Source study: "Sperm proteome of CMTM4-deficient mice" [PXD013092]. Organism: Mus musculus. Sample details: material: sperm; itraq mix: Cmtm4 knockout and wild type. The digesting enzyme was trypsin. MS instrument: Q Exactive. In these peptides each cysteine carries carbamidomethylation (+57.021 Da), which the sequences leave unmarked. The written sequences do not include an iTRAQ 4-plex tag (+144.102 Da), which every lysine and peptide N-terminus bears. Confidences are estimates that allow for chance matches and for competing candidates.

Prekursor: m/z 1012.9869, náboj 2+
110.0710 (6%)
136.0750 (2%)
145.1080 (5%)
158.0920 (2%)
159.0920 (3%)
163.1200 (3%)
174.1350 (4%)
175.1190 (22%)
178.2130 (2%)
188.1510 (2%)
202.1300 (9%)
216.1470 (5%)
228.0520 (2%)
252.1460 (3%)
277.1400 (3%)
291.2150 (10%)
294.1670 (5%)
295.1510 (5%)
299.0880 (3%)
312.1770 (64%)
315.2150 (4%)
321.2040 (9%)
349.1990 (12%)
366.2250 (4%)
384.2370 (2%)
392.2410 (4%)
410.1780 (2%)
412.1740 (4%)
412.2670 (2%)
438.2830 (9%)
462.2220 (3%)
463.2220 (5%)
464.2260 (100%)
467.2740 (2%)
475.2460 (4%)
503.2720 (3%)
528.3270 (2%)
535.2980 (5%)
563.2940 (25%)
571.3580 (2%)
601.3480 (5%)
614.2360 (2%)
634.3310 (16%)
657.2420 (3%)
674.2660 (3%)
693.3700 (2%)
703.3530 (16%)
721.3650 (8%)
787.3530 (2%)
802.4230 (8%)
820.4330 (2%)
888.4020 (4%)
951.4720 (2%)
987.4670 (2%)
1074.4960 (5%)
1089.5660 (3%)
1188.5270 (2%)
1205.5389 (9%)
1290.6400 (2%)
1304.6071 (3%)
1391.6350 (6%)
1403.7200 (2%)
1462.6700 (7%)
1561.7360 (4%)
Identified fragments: {"b3": 464.23, "y2": 312.18, "b4": 563.29, "y1": 175.12, "b5": 634.33, "b6-H2O": 703.35, "b2": 349.20, "y10": 1205.54, "b1": 202.13, "a2": 321.20, "b6": 721.37, "b7-H2O": 802.42, "y13": 1462.67, "H immonium": 110.07, "y12": 1391.64, "a4": 535.30, "whole tag": 145.11, "y9": 1074.50, "y2-H2O": 294.17, "y2-NH3": 295.15, "y7": 888.40, "a1": 174.14, "y14": 1561.74, "y11": 1304.61, "y5-NH3": 657.24, "y5": 674.27, "y8": 987.47, "y1-NH3": 158.09, "b8": 951.47, "a6": 693.37, "b7": 820.43, "y3-NH3": 410.18, "y6": 787.35}
Peptide: GFDVASVMSVTLSCDHR - firm
Formula: C82[13C]3H137N24[15N]O28S2 | Theoretical neutral mass: 2023.9577 Da | Matched intensity: 78% | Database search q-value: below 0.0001 | Stretches of unproven order: S13-D15